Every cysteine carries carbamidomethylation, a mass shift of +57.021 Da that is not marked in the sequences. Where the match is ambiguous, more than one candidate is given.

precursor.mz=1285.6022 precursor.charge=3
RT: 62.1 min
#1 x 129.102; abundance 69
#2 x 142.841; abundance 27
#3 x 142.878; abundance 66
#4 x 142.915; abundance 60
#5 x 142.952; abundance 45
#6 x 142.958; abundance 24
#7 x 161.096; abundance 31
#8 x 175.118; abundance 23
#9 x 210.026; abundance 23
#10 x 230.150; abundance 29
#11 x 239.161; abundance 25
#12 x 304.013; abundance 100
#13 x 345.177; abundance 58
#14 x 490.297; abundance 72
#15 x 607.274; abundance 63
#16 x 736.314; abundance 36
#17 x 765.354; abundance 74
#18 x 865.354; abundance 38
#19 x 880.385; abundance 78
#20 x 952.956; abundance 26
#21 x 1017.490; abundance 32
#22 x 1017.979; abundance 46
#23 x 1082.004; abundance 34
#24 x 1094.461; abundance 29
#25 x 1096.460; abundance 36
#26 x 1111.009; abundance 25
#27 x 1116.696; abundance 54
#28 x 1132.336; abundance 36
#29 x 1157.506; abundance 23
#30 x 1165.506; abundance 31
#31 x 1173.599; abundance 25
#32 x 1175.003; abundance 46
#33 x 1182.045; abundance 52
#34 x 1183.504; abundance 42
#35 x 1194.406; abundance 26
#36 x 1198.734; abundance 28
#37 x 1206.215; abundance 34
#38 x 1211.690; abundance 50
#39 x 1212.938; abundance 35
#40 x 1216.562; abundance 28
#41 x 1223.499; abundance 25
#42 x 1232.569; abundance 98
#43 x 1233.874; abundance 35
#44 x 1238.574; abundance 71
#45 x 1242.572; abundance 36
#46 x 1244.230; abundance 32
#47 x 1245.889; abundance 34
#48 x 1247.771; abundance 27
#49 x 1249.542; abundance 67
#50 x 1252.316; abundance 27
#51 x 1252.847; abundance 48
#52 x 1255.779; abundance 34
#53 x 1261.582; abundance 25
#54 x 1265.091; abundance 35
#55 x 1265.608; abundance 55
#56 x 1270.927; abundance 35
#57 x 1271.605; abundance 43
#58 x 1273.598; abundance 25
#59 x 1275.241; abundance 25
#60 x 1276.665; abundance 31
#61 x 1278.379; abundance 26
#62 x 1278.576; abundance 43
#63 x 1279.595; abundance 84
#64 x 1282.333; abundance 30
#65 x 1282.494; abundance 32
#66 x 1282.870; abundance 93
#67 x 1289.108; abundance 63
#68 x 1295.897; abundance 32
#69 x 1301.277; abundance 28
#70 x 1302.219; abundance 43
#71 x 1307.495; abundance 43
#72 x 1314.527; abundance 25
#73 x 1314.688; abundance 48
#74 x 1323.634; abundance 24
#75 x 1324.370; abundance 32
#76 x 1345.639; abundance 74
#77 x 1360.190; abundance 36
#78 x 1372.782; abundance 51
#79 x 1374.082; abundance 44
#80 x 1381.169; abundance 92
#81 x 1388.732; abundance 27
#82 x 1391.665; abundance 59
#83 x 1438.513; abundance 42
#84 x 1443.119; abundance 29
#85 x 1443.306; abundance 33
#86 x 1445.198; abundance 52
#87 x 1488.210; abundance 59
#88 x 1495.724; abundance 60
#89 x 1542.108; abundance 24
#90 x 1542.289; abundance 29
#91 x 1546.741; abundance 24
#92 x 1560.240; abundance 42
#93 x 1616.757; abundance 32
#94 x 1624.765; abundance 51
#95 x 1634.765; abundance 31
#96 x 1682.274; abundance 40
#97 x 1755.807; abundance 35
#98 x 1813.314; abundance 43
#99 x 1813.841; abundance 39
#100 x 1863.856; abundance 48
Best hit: KTDFDEETQALLTAEEERNPNLTITDDCDTITR [99%]
PTMs: only the fixed ones; Formula: C159H256N44O65S; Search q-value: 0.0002; Taxon: Homo sapiens; Precursor neutral mass: 3853.785 Da
Peak annotations:
- 175.118: y1+
- 230.150: b2+
- 345.177: b3+
- 490.297: y4+
- 607.274: b5+
- 736.314: b6+
- 765.354: y6+
- 865.354: b7+
- 880.385: y7+
- 952.956: y16++
- 1017.490: y17++
- 1082.004: y18++
- 1094.461: b9+
- 1096.460: y9+
- 1111.009: b19++
- 1165.506: b10+
- 1182.045: y20++
- 1216.562: b21++
- 1232.569: y21++
- 1278.576: b11+
- 1279.595: parent-H2O+++
- 1289.108: y22++
- 1323.634: b23++
- 1345.639: y23++
- 1381.169: y24++
- 1391.665: b12+
- 1445.198: y25++
- 1488.210: b26++
- 1495.724: y26++
- 1546.741: b14-NH3+
- 1560.240: y27++
- 1616.757: y14-H2O+
- 1624.765: y28++
- 1634.765: y14+
- 1682.274: y29++
- 1755.807: y30++
- 1813.314: y31++
- 1863.856: y32++

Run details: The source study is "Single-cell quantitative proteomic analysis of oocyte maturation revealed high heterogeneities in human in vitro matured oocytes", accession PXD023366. Sample source (organism): Homo sapiens. Digestion was done with trypsin. The peptide ions were fragmented by HCD; the mass spectrometer was Q Exactive HF.